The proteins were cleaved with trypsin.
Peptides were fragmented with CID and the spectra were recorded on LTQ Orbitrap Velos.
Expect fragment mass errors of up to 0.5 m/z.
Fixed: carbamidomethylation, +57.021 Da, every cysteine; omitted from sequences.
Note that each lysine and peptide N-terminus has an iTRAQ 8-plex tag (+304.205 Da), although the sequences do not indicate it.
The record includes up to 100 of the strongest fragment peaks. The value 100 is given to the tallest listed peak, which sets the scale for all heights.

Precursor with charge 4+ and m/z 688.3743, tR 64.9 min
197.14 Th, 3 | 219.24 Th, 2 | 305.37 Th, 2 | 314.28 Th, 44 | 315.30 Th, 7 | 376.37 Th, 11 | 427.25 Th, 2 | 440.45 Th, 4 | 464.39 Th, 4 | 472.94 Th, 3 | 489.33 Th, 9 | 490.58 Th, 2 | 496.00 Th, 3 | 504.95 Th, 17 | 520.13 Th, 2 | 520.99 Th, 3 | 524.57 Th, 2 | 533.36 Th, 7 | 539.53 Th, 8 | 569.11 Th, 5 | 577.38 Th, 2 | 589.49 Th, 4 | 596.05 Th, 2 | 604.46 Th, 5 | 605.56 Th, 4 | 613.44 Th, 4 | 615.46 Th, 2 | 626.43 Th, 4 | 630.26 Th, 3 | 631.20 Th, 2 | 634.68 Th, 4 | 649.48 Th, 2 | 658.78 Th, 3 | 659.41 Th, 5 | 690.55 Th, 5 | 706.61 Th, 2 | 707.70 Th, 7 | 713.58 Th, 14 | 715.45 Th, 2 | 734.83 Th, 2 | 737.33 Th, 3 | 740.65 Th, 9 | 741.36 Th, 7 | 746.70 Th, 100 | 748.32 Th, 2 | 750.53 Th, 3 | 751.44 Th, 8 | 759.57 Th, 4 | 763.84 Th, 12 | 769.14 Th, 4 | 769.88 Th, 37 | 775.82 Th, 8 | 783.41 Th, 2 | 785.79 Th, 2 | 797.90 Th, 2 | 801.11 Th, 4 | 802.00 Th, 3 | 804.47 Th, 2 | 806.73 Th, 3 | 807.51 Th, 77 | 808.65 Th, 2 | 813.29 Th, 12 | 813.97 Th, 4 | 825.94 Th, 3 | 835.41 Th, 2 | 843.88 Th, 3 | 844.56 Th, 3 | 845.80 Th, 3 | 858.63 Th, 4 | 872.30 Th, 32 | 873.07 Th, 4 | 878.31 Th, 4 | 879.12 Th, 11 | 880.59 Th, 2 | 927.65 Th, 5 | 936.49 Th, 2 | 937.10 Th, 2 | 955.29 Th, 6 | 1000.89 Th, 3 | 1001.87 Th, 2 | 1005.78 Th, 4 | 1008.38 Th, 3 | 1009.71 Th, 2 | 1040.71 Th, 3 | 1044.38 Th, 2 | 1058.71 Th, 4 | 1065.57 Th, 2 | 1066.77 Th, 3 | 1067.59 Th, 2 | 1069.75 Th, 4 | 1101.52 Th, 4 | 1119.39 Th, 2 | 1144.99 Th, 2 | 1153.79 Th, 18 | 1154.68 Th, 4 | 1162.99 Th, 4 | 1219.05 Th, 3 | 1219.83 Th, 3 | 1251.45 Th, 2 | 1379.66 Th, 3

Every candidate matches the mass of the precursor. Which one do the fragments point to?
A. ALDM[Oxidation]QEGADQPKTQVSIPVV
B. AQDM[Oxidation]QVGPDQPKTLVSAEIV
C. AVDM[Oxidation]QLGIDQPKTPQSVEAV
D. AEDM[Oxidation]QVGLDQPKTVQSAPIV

A, namely ALDM[Oxidation]QEGADQPKTQVSIPVV. Matches (b and y ions) = 25 for A, 5 for B, 4 for C and 5 for D.

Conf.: high
Peak labels:
  314.28 y3
  613.44 y6
  750.53 y11++
  807.51 y12++
  872.30 y14++
  376.37 b1
  489.33 b2
  604.46 b3
  751.44 b4
  504.95 b6++
  1065.57 b7
  1379.66 b10
  1005.78 b13++
  1069.75 b14++
  1153.79 b16-H2O++